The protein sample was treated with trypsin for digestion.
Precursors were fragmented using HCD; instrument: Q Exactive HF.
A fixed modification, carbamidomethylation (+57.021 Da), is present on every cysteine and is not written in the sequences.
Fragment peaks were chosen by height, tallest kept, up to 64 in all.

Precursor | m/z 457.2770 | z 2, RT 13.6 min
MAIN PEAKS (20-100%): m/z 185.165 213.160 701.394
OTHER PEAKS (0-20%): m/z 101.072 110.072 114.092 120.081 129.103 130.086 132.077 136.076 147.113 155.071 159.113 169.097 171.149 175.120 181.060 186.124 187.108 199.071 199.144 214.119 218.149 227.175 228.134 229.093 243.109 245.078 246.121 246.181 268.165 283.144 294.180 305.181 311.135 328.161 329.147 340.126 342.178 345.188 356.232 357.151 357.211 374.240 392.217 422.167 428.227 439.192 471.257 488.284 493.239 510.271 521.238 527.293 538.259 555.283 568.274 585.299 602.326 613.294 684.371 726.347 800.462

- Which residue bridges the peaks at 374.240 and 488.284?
  A gap of 114.044 fits asparagine (N), residue mass 114.043.

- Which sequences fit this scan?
  LVVNNQVK
P(correct): 0.99

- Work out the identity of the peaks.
  m/z 147.113: y1
m/z 246.181: y2
m/z 374.240: y3
m/z 488.284: y4
m/z 602.326: y5
m/z 701.394: y6
m/z 800.462: y7
m/z 213.160: b2
m/z 129.103: y1-H2O
m/z 130.086: y1-NH3
m/z 356.232: y3-H2O
m/z 357.211: y3-NH3
m/z 471.257: y4-NH3
m/z 585.299: y5-NH3
m/z 684.371: y6-NH3
m/z 392.217: y7-NH3++
m/z 185.165: a2
m/z 171.149: internal VV-CO
m/z 186.124: internal VN-CO
m/z 199.144: internal VV
m/z 214.119: internal VN
m/z 228.134: internal QV
m/z 229.093: internal NN
m/z 243.109: internal NQ
m/z 328.161: internal VNN
m/z 342.178: internal NQV
m/z 357.151: internal NNQ
m/z 101.072: immonium Q